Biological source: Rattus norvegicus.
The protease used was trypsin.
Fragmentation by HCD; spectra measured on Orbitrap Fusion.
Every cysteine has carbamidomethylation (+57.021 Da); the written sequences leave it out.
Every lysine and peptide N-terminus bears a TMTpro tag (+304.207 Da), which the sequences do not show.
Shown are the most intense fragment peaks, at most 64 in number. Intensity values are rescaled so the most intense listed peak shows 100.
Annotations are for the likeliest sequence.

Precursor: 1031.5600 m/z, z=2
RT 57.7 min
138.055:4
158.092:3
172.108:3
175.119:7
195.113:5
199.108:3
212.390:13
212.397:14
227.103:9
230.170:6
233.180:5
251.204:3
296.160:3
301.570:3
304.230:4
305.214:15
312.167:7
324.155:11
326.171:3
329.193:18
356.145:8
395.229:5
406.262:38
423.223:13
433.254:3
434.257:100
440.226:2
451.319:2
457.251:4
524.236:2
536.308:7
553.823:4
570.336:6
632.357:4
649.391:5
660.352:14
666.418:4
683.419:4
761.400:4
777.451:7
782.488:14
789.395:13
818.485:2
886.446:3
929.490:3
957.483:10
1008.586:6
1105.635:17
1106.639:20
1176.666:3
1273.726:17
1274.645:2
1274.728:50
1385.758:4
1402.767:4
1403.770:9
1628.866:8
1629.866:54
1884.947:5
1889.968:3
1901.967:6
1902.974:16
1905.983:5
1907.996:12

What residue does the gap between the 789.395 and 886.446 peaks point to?
The difference is 97.051, which corresponds to proline (P), residue mass 97.053.

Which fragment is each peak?
158.092 y1-NH3 | 175.119 y1 | 195.113 internal PP | 199.108 internal PE-CO | 227.103 internal PE | 305.214 tag ion | 312.167 y3-NH3 | 324.155 internal PPE | 326.171 internal PEV | 329.193 y3 | 356.145 internal PEE | 406.262 a1 | 423.223 internal PPEV | 434.257 b1 | 440.226 y4-NH3 | 457.251 y4 | 524.236 internal PEEPA | 536.308 internal PPEVL | 570.336 y5 | 632.357 a3 | 649.391 internal PPEVLL | 660.352 b3 | 683.419 y6 | 761.400 a4 | 782.488 y7 | 789.395 b4 | 886.446 b5 | 929.490 a6 | 957.483 b6 | 1008.586 y9 | 1105.635 y10 | 1106.639 y10+i | 1176.666 y11 | 1273.726 y12 | 1402.767 y13 | 1628.866 y15

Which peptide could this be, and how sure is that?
{"EPEEPAPPEVLLQPGR": "99%"}

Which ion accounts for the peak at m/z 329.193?
At m/z 329.193 the ion is y3, which denotes the last 3 residues (PGR), charge 1+.